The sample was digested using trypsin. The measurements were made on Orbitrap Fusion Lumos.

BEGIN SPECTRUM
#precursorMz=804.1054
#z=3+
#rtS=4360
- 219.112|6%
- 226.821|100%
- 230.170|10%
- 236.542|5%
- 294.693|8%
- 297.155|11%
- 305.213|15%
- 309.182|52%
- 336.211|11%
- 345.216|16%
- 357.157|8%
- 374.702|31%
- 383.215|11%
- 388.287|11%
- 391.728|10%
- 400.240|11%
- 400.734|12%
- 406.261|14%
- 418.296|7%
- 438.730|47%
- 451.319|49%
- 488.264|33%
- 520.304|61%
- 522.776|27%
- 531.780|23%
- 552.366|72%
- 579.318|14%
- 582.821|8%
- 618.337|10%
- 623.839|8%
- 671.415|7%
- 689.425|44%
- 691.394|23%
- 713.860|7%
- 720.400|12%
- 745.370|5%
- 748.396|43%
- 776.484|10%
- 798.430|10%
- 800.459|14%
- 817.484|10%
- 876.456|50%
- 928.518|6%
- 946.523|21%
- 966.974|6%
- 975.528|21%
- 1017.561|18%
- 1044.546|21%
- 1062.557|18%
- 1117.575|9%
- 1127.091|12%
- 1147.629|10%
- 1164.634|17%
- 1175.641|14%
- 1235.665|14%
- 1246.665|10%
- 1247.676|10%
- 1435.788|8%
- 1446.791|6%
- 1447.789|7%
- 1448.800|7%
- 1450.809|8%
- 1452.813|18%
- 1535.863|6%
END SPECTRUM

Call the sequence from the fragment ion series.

Charge 3+ and m/z 804.1054 put the neutral mass of the precursor at 2409.294 Da.

Here is the y series, read from the C-terminus and starting from water plus a proton (19.018):
y1 451.319: +432.301 = K(+304.21)
y2 552.366: +101.047 = T
y3 689.425: +137.059 = H
y4 817.484: +128.059 = Q
y5 946.523: +129.039 = E
y6 1017.561: +71.038 = A
y7 1164.634: +147.073 = F
y8 1235.665: +71.031 = A
y10 1435.788: +200.123 = a mass that would fit L/I + S, or T + V
Beyond the last y ion, up to the whole peptide (MH+): 974.51 = residues left unassigned

Starting from a proton (1.007), the b series reads from the N-terminus:
b1 406.261: +405.254 = T with the terminal +304.21
b? 520.304: +114.043 = a gap consistent with N, or G + G
b? 748.396: +228.092 = a mass that would fit D + L/I, or E + V, or M + P, or N + N
b? 876.456: +128.060 = Q
b? 975.528: +99.072 = V
b? 1062.557: +87.029 = S
b? 1175.641: +113.084 = L/I
b? 1246.665: +71.024 = A

These singly charged ions give only part of the sequence: [TMTpro]-T[gap 114.043][gap 228.092]QVSLAFAEQHTK[TMTpro]. L is written for L/I.

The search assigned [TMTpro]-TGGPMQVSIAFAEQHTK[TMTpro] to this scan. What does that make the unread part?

GG accounts for the 114.043 gap (calc. 114.043).
PM accounts for the 228.092 gap (calc. 228.093).
The whole peptide comes to 2409.297 Da, against 2409.294 measured.

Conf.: 0.99
Peak assignments: 552.366 (y2), 520.304 (b3), 876.456 (b6), 451.319 (y1), 689.425 (y3), 748.396 (b5), 975.528 (b7), 946.523 (y5), 1044.546 (b8-H2O), 1062.557 (b8), 1017.561 (y6), 1164.634 (y7), 345.216 (y3++), 305.213 (intact tag), 1235.665 (y8), 800.459 (y4-NH3), 1175.641 (b9), 406.261 (b1), 400.734 (y4-NH3++), 720.400 (a5), 400.240 (y4-H2O++), 336.211 (y3-H2O++), 618.337 (y8++), 1247.676 (b10 iso1), 798.430 (parent-NH3+++), 817.484 (y4), 1246.665 (b10), 1435.788 (y10), 582.821 (y7++), 357.157 (int PMQ), 671.415 (y3-H2O), 928.518 (y5-H2O), 219.112 (int AF)